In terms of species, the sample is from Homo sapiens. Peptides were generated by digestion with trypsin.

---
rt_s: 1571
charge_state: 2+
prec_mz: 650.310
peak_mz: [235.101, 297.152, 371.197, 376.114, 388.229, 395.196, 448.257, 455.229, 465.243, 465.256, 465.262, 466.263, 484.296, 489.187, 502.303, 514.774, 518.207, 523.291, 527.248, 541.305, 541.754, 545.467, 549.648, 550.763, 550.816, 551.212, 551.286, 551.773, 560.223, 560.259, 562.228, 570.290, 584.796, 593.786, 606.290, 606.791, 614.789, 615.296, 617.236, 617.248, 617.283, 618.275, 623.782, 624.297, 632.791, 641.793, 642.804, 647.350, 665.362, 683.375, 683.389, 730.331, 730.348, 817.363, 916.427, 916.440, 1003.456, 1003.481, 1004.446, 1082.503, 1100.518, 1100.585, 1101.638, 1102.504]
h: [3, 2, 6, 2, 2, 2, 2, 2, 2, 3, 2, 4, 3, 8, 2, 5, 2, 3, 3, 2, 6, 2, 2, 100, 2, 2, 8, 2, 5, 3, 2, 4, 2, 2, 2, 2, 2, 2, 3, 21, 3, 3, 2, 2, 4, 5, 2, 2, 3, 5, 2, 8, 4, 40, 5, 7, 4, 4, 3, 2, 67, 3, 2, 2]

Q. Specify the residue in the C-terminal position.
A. R = arginine.

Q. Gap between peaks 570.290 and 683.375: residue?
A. The gap equals 113.085 and corresponds to leucine or isoleucine (L/I), which has a residue mass of 113.084.

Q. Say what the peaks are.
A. 371.197 internal PSVS, 465.243 b(5)-H2O, 489.187 y(3), 541.754 y(10)-H2O(2+), 550.763 y(10)(2+), 560.223 y(4), 570.290 b(6), 614.789 y(11)(2+), 615.296 y(11)(2+)+i, 617.248 y(5), 641.793 p-NH3(2+), 665.362 b(7)-H2O, 683.375 b(7), 730.331 y(6), 817.363 y(7), 916.427 y(8), 1003.456 y(9), 1082.503 y(10)-H2O, 1100.518 y(10)

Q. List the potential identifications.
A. AQPSVSLGAAY[Phospho]R
Probability correct: 99%